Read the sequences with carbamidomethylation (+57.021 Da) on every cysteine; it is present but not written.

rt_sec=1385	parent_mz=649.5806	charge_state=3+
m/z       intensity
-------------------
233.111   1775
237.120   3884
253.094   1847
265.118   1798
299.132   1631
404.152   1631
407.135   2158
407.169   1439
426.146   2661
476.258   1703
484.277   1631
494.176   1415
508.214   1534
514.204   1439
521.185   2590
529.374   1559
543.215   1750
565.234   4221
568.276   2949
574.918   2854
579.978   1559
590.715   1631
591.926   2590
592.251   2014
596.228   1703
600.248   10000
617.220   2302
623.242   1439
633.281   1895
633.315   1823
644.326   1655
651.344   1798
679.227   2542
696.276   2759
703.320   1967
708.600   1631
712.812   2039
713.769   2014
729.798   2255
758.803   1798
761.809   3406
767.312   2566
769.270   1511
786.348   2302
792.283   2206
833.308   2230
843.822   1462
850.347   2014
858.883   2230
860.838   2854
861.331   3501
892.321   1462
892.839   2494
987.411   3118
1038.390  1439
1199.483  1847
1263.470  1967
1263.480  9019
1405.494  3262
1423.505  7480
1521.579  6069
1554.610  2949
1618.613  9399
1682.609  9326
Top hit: YTCVCPDHM(ox)AMGADM(ox)R
Confidence in the match: 0.99
Not ruled out: none
Modifications: oxidation on M9 and oxidation on M15; Elemental formula: C76H119N23O27S5; Monoisotopic mass: 1945.7249 Da; Protein: Low-density lipoprotein receptor-like (ldlrb, A0A8D0DDB6); Residues: 701-716; Order not shown by the fragments: C3-V4, P6-M9, A13-R16
Interpreted peaks:
- a(2), 237.120
- b(2), 265.118
- b(3)-H2O, 407.135
- y(4), 508.214
- internal TCVC, 521.185
- y(5), 565.234
- b(9)++, 590.715
- b(10)-H2O++, 617.220
- y(11)-H2O++, 623.242
- y(6), 696.276
- y(7), 767.312
- y(8)-CH4SO, 850.347
- y(15)++, 892.321
- y(9)-CH4SO, 987.411
- y(11)-CH4SO, 1199.483
- y(11), 1263.480
- y(12)-H2O, 1405.494
- y(12), 1423.505
- y(14)-CH4SO, 1618.613
- y(14), 1682.609

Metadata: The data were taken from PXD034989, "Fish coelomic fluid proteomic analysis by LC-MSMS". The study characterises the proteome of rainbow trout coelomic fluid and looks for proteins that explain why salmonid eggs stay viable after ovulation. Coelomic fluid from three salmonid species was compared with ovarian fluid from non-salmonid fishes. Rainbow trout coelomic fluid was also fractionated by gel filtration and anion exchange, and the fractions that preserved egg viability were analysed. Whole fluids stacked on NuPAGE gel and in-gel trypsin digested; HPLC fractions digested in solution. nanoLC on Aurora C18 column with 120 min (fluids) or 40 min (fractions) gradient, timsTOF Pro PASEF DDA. Proteins were cut into peptides with trypsin. The mass spectrometer used for acquisition was timsTOF Pro.